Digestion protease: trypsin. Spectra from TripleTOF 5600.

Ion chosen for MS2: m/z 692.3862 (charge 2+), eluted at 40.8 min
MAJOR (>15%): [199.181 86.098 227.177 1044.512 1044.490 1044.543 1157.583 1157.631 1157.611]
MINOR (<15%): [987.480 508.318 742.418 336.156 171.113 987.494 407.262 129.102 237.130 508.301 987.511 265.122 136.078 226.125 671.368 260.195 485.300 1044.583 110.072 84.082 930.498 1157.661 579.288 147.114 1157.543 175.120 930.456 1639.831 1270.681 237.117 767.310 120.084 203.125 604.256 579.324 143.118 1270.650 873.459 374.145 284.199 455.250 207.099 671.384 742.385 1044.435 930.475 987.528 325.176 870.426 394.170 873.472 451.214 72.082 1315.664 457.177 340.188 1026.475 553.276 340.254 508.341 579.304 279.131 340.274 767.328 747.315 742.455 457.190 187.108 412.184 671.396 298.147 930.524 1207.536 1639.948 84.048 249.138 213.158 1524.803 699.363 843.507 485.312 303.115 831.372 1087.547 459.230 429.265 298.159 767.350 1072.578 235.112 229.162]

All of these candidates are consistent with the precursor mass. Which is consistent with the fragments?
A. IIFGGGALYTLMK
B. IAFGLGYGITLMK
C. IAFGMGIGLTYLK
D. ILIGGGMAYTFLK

The answer is D. Series b and y, matched ions: 5 for A, 2 for B, 3 for C and 15 for D.

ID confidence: high, 99%
Annotated peaks: 84.082: Imm-K-NH3, 86.098: Imm-L/I, 129.102: y1-H2O, 136.078: Imm-Y, 143.118: internal IG-CO, 147.114: y1, 171.113: internal IG, 199.181: a2, 227.177: b2, 260.195: y2, 284.199: internal LIG, 336.156: internal AYT, 340.254: b3, 407.262: y3, 412.184: internal YTF, 508.318: y4, 579.304: y11++, 671.384: y5, 742.418: y6, 873.459: y7, 930.475: y8, 987.494: y9, 1044.512: y10, 1157.611: y11, 1270.681: y12